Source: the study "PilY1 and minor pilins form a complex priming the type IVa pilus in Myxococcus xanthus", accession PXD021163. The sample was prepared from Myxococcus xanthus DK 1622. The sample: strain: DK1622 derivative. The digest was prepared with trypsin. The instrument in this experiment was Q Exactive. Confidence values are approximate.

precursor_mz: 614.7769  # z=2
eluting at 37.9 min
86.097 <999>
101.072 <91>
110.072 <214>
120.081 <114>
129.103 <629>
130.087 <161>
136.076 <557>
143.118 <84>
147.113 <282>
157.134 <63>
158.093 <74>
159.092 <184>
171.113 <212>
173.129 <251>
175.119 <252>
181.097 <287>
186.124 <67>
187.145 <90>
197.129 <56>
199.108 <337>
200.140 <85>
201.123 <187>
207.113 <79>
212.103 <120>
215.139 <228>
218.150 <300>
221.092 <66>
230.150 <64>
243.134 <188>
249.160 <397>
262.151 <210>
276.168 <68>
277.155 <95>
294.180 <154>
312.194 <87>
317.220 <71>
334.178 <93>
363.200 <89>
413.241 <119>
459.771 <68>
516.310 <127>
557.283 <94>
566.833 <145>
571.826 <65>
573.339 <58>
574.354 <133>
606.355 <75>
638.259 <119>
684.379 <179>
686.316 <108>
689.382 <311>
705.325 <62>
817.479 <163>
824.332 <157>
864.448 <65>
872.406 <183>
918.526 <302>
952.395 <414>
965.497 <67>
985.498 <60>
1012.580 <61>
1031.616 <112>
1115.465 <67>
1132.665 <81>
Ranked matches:
* LYGAWC[Carbamidomethyl]DTSR	99%
Mods: carbamidomethylation on C6 | Elemental formula: C53H77N15O17S | Precursor error: +4.1 ppm | Intensity explained: 34% | Cleavages seen: 8 of 9 | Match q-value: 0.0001 | Organism: Myxococcus xanthus | Observed mass: 1227.539 Da
Labelled peaks: imm. L/I at 86.10, imm. Y at 136.08, y1-NH3 at 158.09, imm. W at 159.09, y1 at 175.12, a2 at 249.16, y2 at 262.15, b2 at 277.16, b3 at 334.18, y3 at 363.20, y5 at 638.26, y6 at 824.33, y8 at 952.40, y9 at 1115.47